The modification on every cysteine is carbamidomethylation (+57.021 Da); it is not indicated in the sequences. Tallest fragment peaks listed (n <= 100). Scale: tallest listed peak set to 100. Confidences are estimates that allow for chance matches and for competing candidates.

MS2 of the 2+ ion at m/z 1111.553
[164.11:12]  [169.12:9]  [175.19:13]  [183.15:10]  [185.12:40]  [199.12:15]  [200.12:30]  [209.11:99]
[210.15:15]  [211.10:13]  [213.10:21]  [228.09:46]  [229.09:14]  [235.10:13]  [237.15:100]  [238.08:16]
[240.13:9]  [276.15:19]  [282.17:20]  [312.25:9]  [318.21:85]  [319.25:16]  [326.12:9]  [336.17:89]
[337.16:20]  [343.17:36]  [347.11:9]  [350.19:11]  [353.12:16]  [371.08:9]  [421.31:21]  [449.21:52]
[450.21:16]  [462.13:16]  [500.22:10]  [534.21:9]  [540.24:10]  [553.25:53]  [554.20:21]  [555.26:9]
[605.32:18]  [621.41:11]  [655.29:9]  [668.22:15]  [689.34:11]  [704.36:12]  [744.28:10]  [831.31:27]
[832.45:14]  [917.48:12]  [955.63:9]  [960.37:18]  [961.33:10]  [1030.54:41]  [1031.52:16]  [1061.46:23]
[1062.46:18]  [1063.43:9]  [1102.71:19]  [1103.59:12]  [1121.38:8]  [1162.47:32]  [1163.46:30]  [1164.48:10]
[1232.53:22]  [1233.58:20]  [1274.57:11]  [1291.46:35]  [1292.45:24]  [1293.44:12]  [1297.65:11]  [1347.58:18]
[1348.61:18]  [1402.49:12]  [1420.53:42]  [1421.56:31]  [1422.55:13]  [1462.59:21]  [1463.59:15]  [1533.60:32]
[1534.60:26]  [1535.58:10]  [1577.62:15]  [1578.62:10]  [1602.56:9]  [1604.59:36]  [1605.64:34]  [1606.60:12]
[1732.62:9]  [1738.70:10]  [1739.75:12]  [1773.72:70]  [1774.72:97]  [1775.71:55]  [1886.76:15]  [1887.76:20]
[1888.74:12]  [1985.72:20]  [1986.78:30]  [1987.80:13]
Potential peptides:
* HVVLPVDDDSDLNVVASFDR(+10): 0.99
Modifications: a heavy SILAC label on R20; Molecular formula: C90[13C]6H150N22[15N]4O34; Calculated monoisotopic mass: 2221.0890 Da; Matched intensity: 38%; Protein: Retinoblastoma-binding protein 5 (RBBP5, Q15291); Position in protein: 142-161; Organism: Homo sapiens
Explained peaks: b2 237.15 | a2 209.11 | b3 336.17 | b3-H2O 318.21 | y16 1773.72 | b4 449.21 | y9 1030.54 | y1 185.12 | y11 1232.53 | a4 421.31 | y13 1462.59 | y17 isotope 1887.76 | y11 isotope 1233.58 | precursor-H2O++ 1102.71 | y12 1347.58 | y12 isotope 1348.61 | y5 605.32 | b4 isotope 450.21 | y9 isotope 1031.52 | y13 isotope 1463.59 | y17 1886.76 | y14 1577.62 | y8 917.48 | y6 704.36 | y14 isotope 1578.62 | y4 534.21

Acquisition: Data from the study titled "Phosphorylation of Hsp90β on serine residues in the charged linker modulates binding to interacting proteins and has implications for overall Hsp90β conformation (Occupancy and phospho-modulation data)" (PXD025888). Source organism: Homo sapiens. The measurements were made on Orbitrap Fusion. The fragment scans are low resolution (about ±0.5 m/z).